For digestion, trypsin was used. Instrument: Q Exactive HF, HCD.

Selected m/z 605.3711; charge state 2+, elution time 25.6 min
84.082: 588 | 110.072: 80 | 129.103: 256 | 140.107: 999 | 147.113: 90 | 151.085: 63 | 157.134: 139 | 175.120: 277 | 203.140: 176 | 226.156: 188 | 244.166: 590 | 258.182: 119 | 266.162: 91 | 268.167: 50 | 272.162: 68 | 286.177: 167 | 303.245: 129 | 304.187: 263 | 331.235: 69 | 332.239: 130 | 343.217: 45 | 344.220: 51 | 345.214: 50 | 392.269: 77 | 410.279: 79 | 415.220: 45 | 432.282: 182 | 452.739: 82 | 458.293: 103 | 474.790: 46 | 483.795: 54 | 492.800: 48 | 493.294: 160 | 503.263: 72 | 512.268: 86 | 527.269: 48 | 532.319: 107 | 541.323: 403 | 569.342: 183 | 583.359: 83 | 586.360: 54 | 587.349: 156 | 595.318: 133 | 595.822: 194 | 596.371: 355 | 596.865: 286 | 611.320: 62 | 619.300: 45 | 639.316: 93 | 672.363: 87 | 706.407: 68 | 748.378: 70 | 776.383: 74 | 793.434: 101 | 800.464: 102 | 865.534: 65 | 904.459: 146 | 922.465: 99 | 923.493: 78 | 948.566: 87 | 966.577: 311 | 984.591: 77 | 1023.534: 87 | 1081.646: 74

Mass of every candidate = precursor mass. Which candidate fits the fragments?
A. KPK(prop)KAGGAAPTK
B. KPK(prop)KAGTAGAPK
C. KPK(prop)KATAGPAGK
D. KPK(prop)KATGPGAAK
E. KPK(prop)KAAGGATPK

E; KPK(prop)KAAGGATPK.

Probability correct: 0.90
Fragment matches: y1+ +K = 147.113, y2+ +P = 244.166, y3+ +T = 345.214, y8+ = 672.363, y9+ +K = 800.464, y10+ +K(prop) = 984.591, y10++ = 492.800, y11+ +P = 1081.646, y11++ = 541.323, b2+ +KP = 226.156, b3+ +K(prop) = 410.279, b9+ = 865.534, b10+ +T = 966.577, b10++ = 483.795, b11++ +P = 532.319, y1-H2O+ = 129.103, b3-H2O+ = 392.269, b10-H2O+ = 948.566, b10-H2O++ = 474.790, precursor-H2O++ = 596.371, precursor-NH3++ = 596.865, imm K-NH3 = 84.082